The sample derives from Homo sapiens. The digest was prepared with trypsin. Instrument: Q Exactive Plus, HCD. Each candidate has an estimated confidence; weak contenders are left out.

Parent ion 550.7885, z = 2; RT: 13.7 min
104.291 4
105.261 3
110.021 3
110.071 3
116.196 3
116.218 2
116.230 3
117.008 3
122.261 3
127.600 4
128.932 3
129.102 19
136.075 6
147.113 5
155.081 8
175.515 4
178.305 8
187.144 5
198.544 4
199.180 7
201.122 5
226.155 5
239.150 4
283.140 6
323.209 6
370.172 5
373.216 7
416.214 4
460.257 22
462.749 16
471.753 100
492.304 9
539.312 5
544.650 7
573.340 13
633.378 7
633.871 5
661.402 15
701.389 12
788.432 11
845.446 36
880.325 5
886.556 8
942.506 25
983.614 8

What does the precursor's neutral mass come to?
First m/z − 1.00728, then × 2: 1099.562 Da.

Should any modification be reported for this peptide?
None.

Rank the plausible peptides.
GTPGSQLSTPR
Estimated confidence: confident, 99%

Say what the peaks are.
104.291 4 ?
105.261 3 ?
110.021 3 ?
110.071 3 ?
116.196 3 ?
116.218 2 ?
116.230 3 ?
117.008 3 ?
122.261 3 ?
127.600 4 ?
128.932 3 ?
129.102 19 ?
136.075 6 ?
147.113 5 ?
155.081 8 internal PG
175.515 4 ?
178.305 8 ?
187.144 5 ?
198.544 4 ?
199.180 7 ?
201.122 5 internal LS
226.155 5 ?
239.150 4 ?
283.140 6 ?
323.209 6 ?
370.172 5 internal PGSQ
373.216 7 y3
416.214 4 internal SQLS
460.257 22 y4
462.749 16 y9-H2O 2+
471.753 100 y9 2+
492.304 9 ?
539.312 5 ?
544.650 7 ?
573.340 13 y5
633.378 7 ?
633.871 5 ?
661.402 15 ?
701.389 12 y6
788.432 11 y7
845.446 36 y8
880.325 5 ?
886.556 8 ?
942.506 25 y9
983.614 8 ?

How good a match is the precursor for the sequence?
The calculated m/z equals 550.7884; accordingly, the error equals +0.2 ppm.